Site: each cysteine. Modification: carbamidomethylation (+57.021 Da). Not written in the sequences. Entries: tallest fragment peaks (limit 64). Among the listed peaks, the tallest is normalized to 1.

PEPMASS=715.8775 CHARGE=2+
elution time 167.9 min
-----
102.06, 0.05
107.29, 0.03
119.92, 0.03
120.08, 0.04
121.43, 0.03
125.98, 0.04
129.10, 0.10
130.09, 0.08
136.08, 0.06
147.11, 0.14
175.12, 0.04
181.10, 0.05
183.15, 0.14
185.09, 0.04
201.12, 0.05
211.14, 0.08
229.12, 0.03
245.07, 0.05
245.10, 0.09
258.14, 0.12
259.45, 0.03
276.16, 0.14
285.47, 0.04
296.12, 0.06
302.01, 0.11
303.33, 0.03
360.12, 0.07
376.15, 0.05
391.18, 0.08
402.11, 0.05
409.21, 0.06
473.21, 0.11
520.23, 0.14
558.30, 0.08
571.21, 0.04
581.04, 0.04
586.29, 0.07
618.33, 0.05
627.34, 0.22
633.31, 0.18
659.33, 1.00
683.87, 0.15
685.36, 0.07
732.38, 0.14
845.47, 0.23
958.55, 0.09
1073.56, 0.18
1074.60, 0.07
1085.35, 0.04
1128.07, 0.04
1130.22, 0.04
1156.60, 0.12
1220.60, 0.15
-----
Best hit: LPM(ox)DLLVLEDEK
Probability correct: 0.99
Calculated monoisotopic mass: 1429.7374 Da
Precursor error: +2.1 ppm
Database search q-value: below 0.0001
Observed mass: 1429.740 Da
Residues the ladder does not order: none
Fragment matches: 147.11 y1, 276.16 y2, 391.18 y3, 520.23 y4, 633.31 y5, 732.38 y6, 845.47 y7, 958.55 y8, 1073.56 y9, 1220.60 y10, 659.33 y11^2, 211.14 b2, 473.21 b4, 586.29 b5, 129.10 y1-18, 130.09 y1-17, 258.14 y2-18, 1156.60 y10-64, 627.34 y11-64^2, 409.21 b4-64, 183.15 a2, 558.30 a5, 683.87 precursor-64^2, 201.12 internal-DL-28, 229.12 internal-DL, 245.10 internal-PM(ox), 360.12 internal-PM(ox)D, 376.15 internal-M(ox)DL, 685.36 internal-PM(ox)DLLV, 102.06 imm(E)

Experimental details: Sample source (organism): Homo sapiens. Recorded for this sample: run type: pooled QC; method: Q Exactive HF-X, label-free data-dependent acquisition, unfractionated. Digestion was done with trypsin. The fragments were produced by HCD.